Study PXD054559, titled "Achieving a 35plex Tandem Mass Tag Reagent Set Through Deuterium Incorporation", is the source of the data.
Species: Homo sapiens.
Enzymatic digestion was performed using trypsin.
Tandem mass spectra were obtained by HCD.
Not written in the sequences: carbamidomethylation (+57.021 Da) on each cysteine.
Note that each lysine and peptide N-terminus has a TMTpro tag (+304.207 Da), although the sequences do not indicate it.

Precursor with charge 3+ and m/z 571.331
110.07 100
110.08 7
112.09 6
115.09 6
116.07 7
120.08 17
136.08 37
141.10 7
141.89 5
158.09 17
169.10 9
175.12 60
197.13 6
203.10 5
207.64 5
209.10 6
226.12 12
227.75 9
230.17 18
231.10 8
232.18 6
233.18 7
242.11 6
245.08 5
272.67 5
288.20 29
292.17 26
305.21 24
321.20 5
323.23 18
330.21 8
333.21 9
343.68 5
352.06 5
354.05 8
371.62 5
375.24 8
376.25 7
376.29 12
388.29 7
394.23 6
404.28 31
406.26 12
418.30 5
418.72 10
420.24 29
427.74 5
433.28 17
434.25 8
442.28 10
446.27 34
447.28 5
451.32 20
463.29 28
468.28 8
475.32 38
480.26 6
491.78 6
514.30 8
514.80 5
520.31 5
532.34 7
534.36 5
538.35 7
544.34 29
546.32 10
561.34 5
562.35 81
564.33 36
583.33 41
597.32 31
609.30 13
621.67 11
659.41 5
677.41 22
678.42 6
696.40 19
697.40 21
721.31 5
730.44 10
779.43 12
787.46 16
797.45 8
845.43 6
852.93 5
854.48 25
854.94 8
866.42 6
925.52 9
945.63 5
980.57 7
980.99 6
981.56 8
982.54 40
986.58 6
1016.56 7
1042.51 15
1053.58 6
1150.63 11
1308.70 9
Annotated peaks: 175.12 [y1 +R]; 375.24 [y3 +LS]; 446.27 [y4 +A]; 583.33 [y5 +H]; 292.17 [y5²⁺]; 797.45 [y7 +TL]; 854.48 [y8 +G]; 427.74 [y8²⁺]; 925.52 [y9 +A]; 982.54 [y10 +G]; 491.78 [y10²⁺]; 1053.58 [y11 +A]; 1150.63 [y12 +P]; 1308.70 [y14 +AS]; 404.28 [b1 +V]; 475.32 [b2 +A]; 562.35 [b3 +S]; 659.41 [b4 +P]; 730.44 [b5 +A]; 787.46 [b6 +G]; 1016.56 [b9 +AGT]; 158.09 [y1-NH3]; 544.34 [b3-H2O]; 376.29 [a1]; 534.36 [a3]; 141.10 [internal-PA-CO]; 169.10 [internal-PA]; 209.10 [internal-HA]; 226.12 [internal-PAG]; 110.07 [immonium H]; 112.09 [immonium R-NH3]; 305.21 [cleaved tag]
What it could be: {"VASPAGAGTLHALSR": "very strong, 99%"}
Modifications: only the fixed ones | Formula: C68[13C]7H127N21[15N]2O22 | Calculated mass: 1710.9702 Da | Intensity explained: 49% | Bonds covered: 13 of 14 | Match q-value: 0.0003 | Species: Homo sapiens